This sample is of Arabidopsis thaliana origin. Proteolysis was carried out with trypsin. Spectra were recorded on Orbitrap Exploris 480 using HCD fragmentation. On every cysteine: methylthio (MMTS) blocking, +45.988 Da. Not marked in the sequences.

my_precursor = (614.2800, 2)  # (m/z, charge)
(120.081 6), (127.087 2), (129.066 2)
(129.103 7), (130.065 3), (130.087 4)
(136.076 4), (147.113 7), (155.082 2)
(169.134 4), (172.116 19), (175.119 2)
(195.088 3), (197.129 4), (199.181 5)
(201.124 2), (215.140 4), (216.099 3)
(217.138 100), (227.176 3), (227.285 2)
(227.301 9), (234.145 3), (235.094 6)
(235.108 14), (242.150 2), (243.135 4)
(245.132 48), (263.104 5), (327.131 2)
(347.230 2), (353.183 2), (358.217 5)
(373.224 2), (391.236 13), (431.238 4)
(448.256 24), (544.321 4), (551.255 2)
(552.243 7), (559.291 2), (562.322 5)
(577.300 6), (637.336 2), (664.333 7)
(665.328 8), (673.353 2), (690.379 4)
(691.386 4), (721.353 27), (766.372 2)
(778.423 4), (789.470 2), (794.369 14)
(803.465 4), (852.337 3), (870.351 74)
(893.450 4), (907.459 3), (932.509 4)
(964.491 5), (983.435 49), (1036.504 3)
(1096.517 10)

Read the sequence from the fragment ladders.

The precursor is at m/z 614.2800, its charge is 2+, and its neutral mass is 1226.545 Da.

The y series is read from the C-terminus and starts from water plus a proton (19.018):
y1 147.113: +128.095 = K
y3 391.236: +244.123 = a gap that could be F + P, or L/I + M
y4 448.256: +57.020 = G
y5 577.300: +129.044 = E
y6 664.333: +87.033 = S
y7 721.353: +57.020 = G
y8 870.351: +148.998 = C(+45.99)
y9 983.435: +113.084 = L/I
y10 1096.517: +113.082 = L/I
Remainder from the last y ion to MH+: 131.04 = M

Here is the b series, read from the N-terminus and starting from a proton (1.007):
b2 245.132: +244.125 = a gap that could be F + P, or L/I + M
b3 358.217: +113.085 = L/I

Partial sequence: MLLCGSEG<244.123>K. Mass does not tell L from I, so L stands for either.

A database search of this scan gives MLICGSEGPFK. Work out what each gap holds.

- PF: calculated 244.121, observed 244.123
Total: 1226.550 Da calculated, 1226.545 Da from the precursor.

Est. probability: 0.99
Peak annotations: imm. F at 120.081; GP-CO internal at 127.087; y1-H2O at 129.103; y1-NH3 at 130.087; y1 at 147.113; GP internal at 155.082; LI-CO internal at 199.181; a2 at 217.138; LI internal at 227.176; b2 at 245.132; b3 at 358.217; y3-H2O at 373.224; y3 at 391.236; y4 at 448.256; y5-H2O at 559.291; y5 at 577.300; y6 at 664.333; y7 at 721.353; y8-H2O at 852.337; y8 at 870.351; y9 at 983.435; y10 at 1096.517